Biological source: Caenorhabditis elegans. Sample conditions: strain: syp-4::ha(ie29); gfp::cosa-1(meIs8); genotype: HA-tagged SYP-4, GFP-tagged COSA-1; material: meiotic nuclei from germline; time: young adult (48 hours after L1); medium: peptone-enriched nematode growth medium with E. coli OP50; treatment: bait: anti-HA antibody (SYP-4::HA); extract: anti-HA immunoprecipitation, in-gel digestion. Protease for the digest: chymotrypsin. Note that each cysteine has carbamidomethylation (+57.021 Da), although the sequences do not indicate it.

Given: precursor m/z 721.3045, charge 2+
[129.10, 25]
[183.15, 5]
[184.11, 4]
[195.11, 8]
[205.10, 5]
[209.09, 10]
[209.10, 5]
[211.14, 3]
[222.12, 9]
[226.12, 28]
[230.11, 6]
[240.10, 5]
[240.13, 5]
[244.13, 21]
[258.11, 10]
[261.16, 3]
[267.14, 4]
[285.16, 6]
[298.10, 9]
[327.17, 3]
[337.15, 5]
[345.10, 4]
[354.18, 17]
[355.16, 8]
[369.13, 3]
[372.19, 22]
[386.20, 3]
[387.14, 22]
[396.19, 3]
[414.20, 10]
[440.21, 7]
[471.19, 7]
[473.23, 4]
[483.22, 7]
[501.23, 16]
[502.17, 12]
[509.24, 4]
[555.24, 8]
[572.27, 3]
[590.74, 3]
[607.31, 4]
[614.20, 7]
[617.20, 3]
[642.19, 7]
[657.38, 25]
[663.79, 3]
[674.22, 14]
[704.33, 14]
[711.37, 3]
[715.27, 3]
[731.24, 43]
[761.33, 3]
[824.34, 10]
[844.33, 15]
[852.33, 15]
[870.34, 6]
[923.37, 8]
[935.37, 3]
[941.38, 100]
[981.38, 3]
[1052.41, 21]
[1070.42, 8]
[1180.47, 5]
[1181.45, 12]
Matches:
1. DKQEPLGGDDCHA, probability 99%
Mods: only the fixed ones
Chemical formula: C57H88N18O24S
Calculated mass: 1440.5940 Da
Precursor error: +0.3 ppm
From protein: T-complex protein 1 subunit alpha (cct-1, P41988)
Labelled peaks:
* 183.15 = internal-PL-CO
* 209.10 = y2-H2O
* 211.14 = internal-PL
* 226.12 = b2-H2O
* 230.11 = internal-QE-CO
* 240.10 = internal-QE-H2O
* 244.13 = b2
* 258.11 = internal-QE
* 298.10 = internal-CH
* 345.10 = internal-GGDD
* 354.18 = b3-H2O
* 355.16 = b3-NH3
* 369.13 = y3-H2O
* 372.19 = b3
* 386.20 = internal-KQE
* 387.14 = y3
* 440.21 = internal-PLGGD
* 471.19 = y9++
* 473.23 = a4
* 483.22 = b4-H2O
* 501.23 = b4
* 502.17 = y4
* 555.24 = internal-PLGGDD
* 590.74 = y11-H2O++
* 617.20 = y5
* 663.79 = y12++
* 674.22 = y6
* 711.37 = b6
* 731.24 = y7
* 844.33 = y8
* 923.37 = y9-H2O
* 941.38 = y9
* 1052.41 = y10-H2O
* 1070.42 = y10
* 1180.47 = y11-H2O
* 1181.45 = y11-NH3